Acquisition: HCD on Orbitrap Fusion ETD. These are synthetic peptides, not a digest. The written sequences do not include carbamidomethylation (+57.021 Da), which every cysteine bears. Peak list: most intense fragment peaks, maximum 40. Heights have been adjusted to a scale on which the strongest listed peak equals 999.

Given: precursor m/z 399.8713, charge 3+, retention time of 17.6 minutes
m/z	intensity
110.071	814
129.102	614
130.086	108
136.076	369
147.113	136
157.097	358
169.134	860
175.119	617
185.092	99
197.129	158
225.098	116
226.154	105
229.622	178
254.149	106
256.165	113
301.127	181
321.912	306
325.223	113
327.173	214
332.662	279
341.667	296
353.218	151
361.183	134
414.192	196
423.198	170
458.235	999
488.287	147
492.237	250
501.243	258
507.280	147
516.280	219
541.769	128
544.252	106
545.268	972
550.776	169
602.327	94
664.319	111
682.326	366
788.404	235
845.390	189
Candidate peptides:
1) PVGVYHSPADR (confidence 99%)
Molecular formula: C53H80N16O16 | Theoretical neutral mass: 1196.5938 Da | Precursor error: -1.5 ppm | Matched intensity: 90% | Cleavages seen: 9 of 10 | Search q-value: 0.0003 | Cleavage: one end was not made by the enzyme | Residues whose order the peaks leave open: A9-D10
Fragment matches: [(110.071, "imm H"), (129.102, "internal VG-CO"), (136.076, "imm Y"), (157.097, "internal VG"), (169.134, "a2"), (175.119, "y1"), (185.092, "internal SP"), (197.129, "b2"), (225.098, "internal HS"), (226.154, "a3"), (229.622, "y4²⁺"), (254.149, "b3"), (256.165, "internal VGV"), (301.127, "internal YH"), (325.223, "a4"), (327.173, "b6²⁺"), (332.662, "y6-H2O²⁺"), (341.667, "y6²⁺"), (353.218, "b4"), (361.183, "y3"), (414.192, "y7-H2O²⁺"), (423.198, "y7²⁺"), (458.235, "y4"), (488.287, "a5"), (492.237, "y9-H2O²⁺"), (501.243, "y9²⁺"), (516.280, "b5"), (541.769, "y10-H2O²⁺"), (545.268, "y5"), (550.776, "y10²⁺"), (664.319, "y6-H2O"), (682.326, "y6"), (845.390, "y7")]